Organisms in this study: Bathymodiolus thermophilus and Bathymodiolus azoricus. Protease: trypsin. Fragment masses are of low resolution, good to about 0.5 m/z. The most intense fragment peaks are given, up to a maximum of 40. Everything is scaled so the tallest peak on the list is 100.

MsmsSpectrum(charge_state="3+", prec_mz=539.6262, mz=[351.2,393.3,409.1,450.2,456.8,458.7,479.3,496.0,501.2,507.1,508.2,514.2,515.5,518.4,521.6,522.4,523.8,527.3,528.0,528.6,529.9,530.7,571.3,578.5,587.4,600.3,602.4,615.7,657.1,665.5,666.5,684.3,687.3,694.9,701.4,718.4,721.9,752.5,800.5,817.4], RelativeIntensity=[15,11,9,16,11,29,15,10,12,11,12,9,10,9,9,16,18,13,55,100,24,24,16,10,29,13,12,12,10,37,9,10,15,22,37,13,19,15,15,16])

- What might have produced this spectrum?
  SSLPSVFVVNPQTNK
Est. probability: 99%

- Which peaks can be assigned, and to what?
  y5 587.4
y6 701.4
y7 800.5
y9²⁺ 523.8
y12²⁺ 665.5
y13²⁺ 721.9
b6 571.3
b7 718.4
b8 817.4
b9²⁺ 458.7